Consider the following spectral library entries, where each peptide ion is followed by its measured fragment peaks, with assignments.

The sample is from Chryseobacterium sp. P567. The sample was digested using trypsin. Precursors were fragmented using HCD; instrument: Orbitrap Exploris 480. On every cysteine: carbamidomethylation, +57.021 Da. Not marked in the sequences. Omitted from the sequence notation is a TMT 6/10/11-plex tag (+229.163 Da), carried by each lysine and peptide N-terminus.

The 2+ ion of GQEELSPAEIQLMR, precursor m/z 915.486
110.071, 5
158.092, 9 = y1-NH3
169.097, 6 = internal PA
175.119, 48 = y1
176.159, 7
188.159, 6
202.078, 37
230.170, 59 = tag ion
242.150, 9 = internal IQ
259.196, 7 = a1
287.191, 20 = b1
289.133, 12 = y2-NH3
298.139, 28 = internal PAE
306.159, 8 = y2
376.276, 18
387.255, 13 = a2
402.219, 7 = y3-NH3
415.250, 24 = b2
419.243, 7 = y3
428.224, 5
476.751, 5
516.297, 14 = a3
521.273, 5
530.275, 5 = y4-NH3
539.281, 6 = internal PAEIQ
544.293, 26 = b3
547.301, 7 = y4
645.339, 12 = a4
660.386, 29 = y5
673.335, 50 = b4
758.422, 9 = a5
786.418, 38 = b5
845.459, 8 = a6
855.435, 11 = b6-H2O
873.449, 57 = b6
883.974, 26
900.980, 12
906.979, 36 = parent-NH3²⁺
957.516, 31 = y8
958.519, 34 = y8 13C
1041.541, 11 = b8
1042.545, 12 = b8 13C
1044.549, 21 = y9
1045.552, 29
1157.635, 14 = y10
1158.636, 29
1170.583, 30 = b9
1171.586, 41 = b9 13C
1283.668, 8 = b10
1284.669, 15
1286.677, 11 = y11
1287.678, 31
1411.733, 5 = b11
1412.728, 13
1415.731, 5 = y12
1416.724, 23
1525.813, 8
1544.772, 10
1601.801, 23
1655.813, 15
1656.828, 18
1671.836, 5
1672.840, 49
1673.839, 100
Probability: 99%

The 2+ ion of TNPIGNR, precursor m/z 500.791
110.071, 100
112.087, 8 = imm(R-NH3)
115.086, 3
133.043, 5
136.076, 13
158.092, 9 = y1-NH3
175.119, 30 = y1
175.156, 4
176.160, 4
183.149, 4
188.160, 4
202.078, 35
209.103, 5
230.170, 32 = tag ion
241.119, 13
255.118, 6
264.146, 3
272.135, 7 = y2-NH3
273.135, 8
301.130, 8
303.223, 7 = a1
312.130, 7
314.205, 4
329.157, 8 = y3-NH3
331.218, 13 = b1
346.184, 4 = y3
354.157, 8
362.165, 5
372.167, 7
376.276, 23
383.170, 4
383.503, 4
400.162, 4
417.267, 5 = a2
428.181, 3
442.180, 3
442.683, 4
445.261, 51 = b2
475.344, 11
478.205, 4
478.776, 8
481.228, 4
491.785, 13 = parent-H2O²⁺
492.278, 15 = parent-NH3²⁺
509.226, 6
539.293, 6 = y5-NH3
542.312, 7 = b3
556.320, 21 = y5
627.402, 11 = a4
638.411, 6
653.335, 6 = y6-NH3
655.397, 19 = b4
670.364, 15 = y6
712.419, 13 = b5
753.436, 6
771.410, 14
781.440, 3
798.472, 3
824.472, 5
825.428, 5
826.450, 10
827.440, 3
842.447, 33
843.446, 72
Probability: 99%

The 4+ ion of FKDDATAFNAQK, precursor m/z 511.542
120.081, 100 = imm(F)
141.066, 2
158.092, 4 = internal NA-CO
183.077, 2
186.087, 3 = internal NA
191.118, 3 = internal AF-CO
200.103, 2 = internal AQ
202.078, 11
219.113, 1 = internal AF
230.170, 18 = tag ion
243.666, 4
244.157, 7 = y2-NH3²⁺
252.670, 2 = y2²⁺
262.119, 6 = internal FN
271.163, 1
288.134, 3
333.156, 3 = internal AFN
364.215, 2
367.752, 3 = b2²⁺
373.547, 4
375.272, 1
376.276, 70 = y1
386.261, 2
387.894, 2
425.265, 15 = b3²⁺
446.788, 2
477.324, 2
482.278, 2
482.779, 56 = b4²⁺
486.325, 3 = y2-H2O
487.307, 19 = y2-NH3
504.335, 39 = y2
513.944, 2
514.320, 1
518.298, 23 = b5²⁺
545.817, 1
546.808, 14
554.824, 17
558.346, 2 = y3-NH3
559.816, 39 = b6-H2O²⁺
568.328, 7
568.821, 64 = b6²⁺
575.371, 22 = y3
581.338, 2
582.327, 8
585.356, 4
590.343, 25
595.335, 15 = b7-H2O²⁺
603.840, 4
604.340, 81 = b7²⁺
655.362, 8
663.876, 12
672.388, 5 = y4-NH3
677.874, 22 = b8²⁺
689.415, 8 = y4
700.382, 2
720.897, 2
734.896, 17 = b9²⁺
770.413, 4 = b10²⁺
770.916, 4 = b10²⁺ 13C
802.429, 2
1035.580, 2 = b5
1052.558, 1
1207.670, 2 = b7
Probability: 99%